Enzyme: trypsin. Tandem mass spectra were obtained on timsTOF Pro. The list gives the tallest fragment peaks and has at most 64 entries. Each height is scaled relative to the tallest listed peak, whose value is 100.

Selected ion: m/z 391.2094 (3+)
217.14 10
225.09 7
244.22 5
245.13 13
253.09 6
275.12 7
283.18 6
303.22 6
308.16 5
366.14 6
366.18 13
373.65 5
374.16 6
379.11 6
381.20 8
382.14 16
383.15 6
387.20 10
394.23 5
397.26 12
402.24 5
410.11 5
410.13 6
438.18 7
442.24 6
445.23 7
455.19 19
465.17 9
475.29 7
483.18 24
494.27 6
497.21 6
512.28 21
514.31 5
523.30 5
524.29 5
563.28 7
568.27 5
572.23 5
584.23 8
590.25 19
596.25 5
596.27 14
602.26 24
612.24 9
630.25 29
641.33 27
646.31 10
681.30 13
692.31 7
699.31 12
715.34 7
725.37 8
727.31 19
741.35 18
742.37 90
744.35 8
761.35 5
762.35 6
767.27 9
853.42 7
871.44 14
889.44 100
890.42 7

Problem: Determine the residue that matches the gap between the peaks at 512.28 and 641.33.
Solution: Between the peaks lies a gap of 129.05, matching glutamate (E), for which the residue mass is 129.04.

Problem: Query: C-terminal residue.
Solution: Lysine, written K.

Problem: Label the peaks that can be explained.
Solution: 889.44 -> y7, 742.37 -> y6, 641.33 -> y5, 483.18 -> internal TEDH, 512.28 -> y4, 590.25 -> internal PFTED, 727.31 -> internal PFTEDH, 382.14 -> internal EDH, 871.44 -> y7-H2O, 366.18 -> internal DHI, 397.26 -> y3, 445.23 -> y7 2+, 494.27 -> y4-H2O, 283.18 -> b3

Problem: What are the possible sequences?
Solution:
1. GKPFTEDHIK (secure)

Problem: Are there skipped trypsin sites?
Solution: None were missed.